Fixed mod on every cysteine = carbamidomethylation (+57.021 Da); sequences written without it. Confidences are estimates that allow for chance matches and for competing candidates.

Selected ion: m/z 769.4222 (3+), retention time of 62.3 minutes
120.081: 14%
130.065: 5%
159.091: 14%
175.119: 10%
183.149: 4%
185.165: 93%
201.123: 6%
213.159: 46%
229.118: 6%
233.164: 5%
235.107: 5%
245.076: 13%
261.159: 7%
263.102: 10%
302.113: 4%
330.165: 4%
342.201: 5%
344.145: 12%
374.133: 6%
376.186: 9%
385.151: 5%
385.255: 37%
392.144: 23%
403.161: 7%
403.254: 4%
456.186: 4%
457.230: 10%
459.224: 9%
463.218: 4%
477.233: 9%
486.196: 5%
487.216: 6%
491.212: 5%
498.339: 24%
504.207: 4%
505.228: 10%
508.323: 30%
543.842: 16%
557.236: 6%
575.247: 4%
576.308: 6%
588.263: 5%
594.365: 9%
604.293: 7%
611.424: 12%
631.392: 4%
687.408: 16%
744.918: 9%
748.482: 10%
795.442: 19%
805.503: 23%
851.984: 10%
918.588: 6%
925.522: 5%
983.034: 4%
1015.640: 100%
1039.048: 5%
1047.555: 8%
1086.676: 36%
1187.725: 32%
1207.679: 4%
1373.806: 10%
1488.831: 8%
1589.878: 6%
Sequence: IVEDFLTDWTAPIGHILPLR (0.99)
PTMs: none
Elemental formula: C109H168N26O29
Theoretical neutral mass: 2305.2471 Da
Precursor mass error: -1.0 ppm
Explained intensity: 93%
From protein: FAD-dependent oxidoreductase domain-containing protein 2 (FOXRED2, Q8IWF2)
Location: 563-582
Order taken from the database: I1-V2, P18-L19
Assignments:
120.081: 14% F immonium
130.065: 5% ?
159.091: 14% W immonium
175.119: 10% y1
183.149: 4% ?
185.165: 93% a2
201.123: 6% int(VE-CO)
213.159: 46% b2
229.118: 6% int(VE)
233.164: 5% int(FL-CO)
235.107: 5% int(DF-CO)
245.076: 13% int(ED)
261.159: 7% int(FL)
263.102: 10% int(DF)
302.113: 4% int(DW)
330.165: 4% int(LTD)
342.201: 5% b3
344.145: 12% int(VED)
374.133: 6% int(EDF-H2O)
376.186: 9% int(DFL)
385.151: 5% int(TDW-H2O)
385.255: 37% y3
392.144: 23% int(EDF)
403.161: 7% int(TDW)
403.254: 4% y7++
456.186: 4% ?
457.230: 10% b4
459.224: 9% ?
463.218: 4% ?
477.233: 9% int(DFLT)
486.196: 5% ?
487.216: 6% ?
491.212: 5% int(VEDF)
498.339: 24% y4
504.207: 4% int(TDWT)
505.228: 10% int(EDFL)
508.323: 30% y9++
543.842: 16% y10++
557.236: 6% ?
575.247: 4% ?
576.308: 6% ?
588.263: 5% ?
594.365: 9% y11++
604.293: 7% b5
611.424: 12% y5
631.392: 4% int(PIGHIL)
687.408: 16% y12++
744.918: 9% y13++
748.482: 10% y6
795.442: 19% y14++
805.503: 23% y7
851.984: 10% y15++
918.588: 6% y8
925.522: 5% y16++
983.034: 4% y17++
1015.640: 100% y9
1039.048: 5% y18-NH3++
1047.555: 8% y18++
1086.676: 36% y10
1187.725: 32% y11
1207.679: 4% ?
1373.806: 10% y12
1488.831: 8% y13
1589.878: 6% y14

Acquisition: Organism: Homo sapiens. Fragmentation by HCD.